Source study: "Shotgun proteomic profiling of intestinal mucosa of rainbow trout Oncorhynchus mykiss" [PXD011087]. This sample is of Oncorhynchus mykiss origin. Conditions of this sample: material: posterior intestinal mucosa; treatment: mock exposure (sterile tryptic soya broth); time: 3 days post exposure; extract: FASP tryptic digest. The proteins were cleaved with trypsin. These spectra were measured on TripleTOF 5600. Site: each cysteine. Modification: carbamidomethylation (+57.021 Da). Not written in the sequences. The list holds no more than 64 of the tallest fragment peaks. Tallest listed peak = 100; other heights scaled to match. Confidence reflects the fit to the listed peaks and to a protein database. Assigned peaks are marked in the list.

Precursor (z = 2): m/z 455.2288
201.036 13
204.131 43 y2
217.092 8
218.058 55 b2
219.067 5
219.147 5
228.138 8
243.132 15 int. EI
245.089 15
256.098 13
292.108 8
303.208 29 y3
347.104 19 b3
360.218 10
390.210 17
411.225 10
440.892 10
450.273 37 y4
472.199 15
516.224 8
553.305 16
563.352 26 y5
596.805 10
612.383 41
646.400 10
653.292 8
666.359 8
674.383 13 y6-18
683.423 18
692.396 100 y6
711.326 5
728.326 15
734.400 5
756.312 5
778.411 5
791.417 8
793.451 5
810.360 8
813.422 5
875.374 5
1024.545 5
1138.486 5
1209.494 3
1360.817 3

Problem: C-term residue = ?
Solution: Lysine (K)

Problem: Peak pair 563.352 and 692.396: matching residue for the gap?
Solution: The gap equals 129.044 and corresponds to glutamate (E), which has a residue mass of 129.043.

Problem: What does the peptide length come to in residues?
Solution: 8 residues.

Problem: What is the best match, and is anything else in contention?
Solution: GCEIFVGK
Confidence in the match: 0.99

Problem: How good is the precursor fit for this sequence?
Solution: Since the calculated m/z is 455.2286, the error works out to +0.5 ppm.

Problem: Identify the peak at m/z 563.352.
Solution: Peak at m/z 563.352, assigned y5: the last 5 residues (IFVGK), charge 1+.

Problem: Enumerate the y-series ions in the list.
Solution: y2, y3, y4, y5 and y6.

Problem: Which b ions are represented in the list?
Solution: b2 and b3.